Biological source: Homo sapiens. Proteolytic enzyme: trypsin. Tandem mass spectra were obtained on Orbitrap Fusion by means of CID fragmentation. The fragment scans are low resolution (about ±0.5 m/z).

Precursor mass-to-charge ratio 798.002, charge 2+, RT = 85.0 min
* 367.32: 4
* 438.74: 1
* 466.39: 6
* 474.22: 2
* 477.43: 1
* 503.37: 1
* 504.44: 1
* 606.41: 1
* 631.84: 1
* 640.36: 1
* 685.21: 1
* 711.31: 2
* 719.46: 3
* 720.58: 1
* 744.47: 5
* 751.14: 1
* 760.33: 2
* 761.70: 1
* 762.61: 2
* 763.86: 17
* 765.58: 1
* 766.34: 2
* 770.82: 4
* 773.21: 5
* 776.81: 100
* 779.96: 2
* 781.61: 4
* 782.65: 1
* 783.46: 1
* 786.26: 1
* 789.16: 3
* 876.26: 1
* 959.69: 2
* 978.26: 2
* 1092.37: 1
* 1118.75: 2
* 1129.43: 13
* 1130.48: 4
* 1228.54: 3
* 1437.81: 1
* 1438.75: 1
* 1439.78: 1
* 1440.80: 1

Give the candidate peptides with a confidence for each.
* (+229.16)-HVPSLILETK(+229.16)	99%

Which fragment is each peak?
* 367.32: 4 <b1>
* 438.74: 1 <unassigned>
* 466.39: 6 <b2>
* 474.22: 2 <unassigned>
* 477.43: 1 <y2>
* 503.37: 1 <unassigned>
* 504.44: 1 <unassigned>
* 606.41: 1 <y3>
* 631.84: 1 <unassigned>
* 640.36: 1 <unassigned>
* 685.21: 1 <unassigned>
* 711.31: 2 <unassigned>
* 719.46: 3 <y4>
* 720.58: 1 <y4 iso1>
* 744.47: 5 <unassigned>
* 751.14: 1 <unassigned>
* 760.33: 2 <unassigned>
* 761.70: 1 <unassigned>
* 762.61: 2 <unassigned>
* 763.86: 17 <unassigned>
* 765.58: 1 <unassigned>
* 766.34: 2 <unassigned>
* 770.82: 4 <unassigned>
* 773.21: 5 <unassigned>
* 776.81: 100 <unassigned>
* 779.96: 2 <unassigned>
* 781.61: 4 <unassigned>
* 782.65: 1 <unassigned>
* 783.46: 1 <unassigned>
* 786.26: 1 <unassigned>
* 789.16: 3 <precursor-H2O 2+>
* 876.26: 1 <unassigned>
* 959.69: 2 <unassigned>
* 978.26: 2 <unassigned>
* 1092.37: 1 <unassigned>
* 1118.75: 2 <b8>
* 1129.43: 13 <unassigned>
* 1130.48: 4 <unassigned>
* 1228.54: 3 <unassigned>
* 1437.81: 1 <unassigned>
* 1438.75: 1 <unassigned>
* 1439.78: 1 <unassigned>
* 1440.80: 1 <unassigned>

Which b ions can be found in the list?
b1, b2 and b8.

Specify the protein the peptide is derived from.
Acetoacetyl-CoA synthetase (AACS, Q86V21), residues 615 to 624.